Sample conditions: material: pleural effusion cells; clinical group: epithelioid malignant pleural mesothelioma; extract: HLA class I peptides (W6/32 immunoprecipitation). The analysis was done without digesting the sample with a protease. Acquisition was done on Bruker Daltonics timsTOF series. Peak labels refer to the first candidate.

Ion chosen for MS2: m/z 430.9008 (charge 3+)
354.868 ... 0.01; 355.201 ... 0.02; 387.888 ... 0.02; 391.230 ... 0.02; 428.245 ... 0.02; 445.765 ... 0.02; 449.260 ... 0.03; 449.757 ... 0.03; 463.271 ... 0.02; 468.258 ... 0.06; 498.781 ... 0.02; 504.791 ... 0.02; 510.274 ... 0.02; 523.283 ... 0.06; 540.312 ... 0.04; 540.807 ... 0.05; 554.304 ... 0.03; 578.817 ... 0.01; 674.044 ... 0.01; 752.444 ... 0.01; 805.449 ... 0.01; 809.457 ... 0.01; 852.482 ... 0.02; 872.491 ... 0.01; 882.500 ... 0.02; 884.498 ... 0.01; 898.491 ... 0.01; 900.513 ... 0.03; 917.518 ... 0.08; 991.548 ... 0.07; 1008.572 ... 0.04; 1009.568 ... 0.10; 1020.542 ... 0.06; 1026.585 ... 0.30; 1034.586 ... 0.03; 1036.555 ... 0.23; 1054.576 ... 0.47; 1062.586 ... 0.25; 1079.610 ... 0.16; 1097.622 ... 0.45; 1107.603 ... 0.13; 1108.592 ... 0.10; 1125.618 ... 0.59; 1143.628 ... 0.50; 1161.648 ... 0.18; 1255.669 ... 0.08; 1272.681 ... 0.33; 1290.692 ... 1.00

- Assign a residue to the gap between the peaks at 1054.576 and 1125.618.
  A gap of 71.042 fits alanine (A), residue mass 71.037.

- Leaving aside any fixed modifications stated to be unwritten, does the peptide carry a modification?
  No, nothing to report.

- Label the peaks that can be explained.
  354.868 → y8+++
387.888 → y9+++
468.258 → b4-H2O
523.283 → y8-NH3++
554.304 → b9-H2O++
752.444 → b6-H2O
805.449 → y6
917.518 → b7
1026.585 → a8
1036.555 → b8-H2O
1054.576 → b8
1062.586 → y8
1097.622 → a9
1107.603 → b9-H2O
1108.592 → b9-NH3
1125.618 → b9
1143.628 → y9-H2O
1161.648 → y9
1290.692 → p

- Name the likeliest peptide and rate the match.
  1. EVTRKRFHAF - fairly high, 95%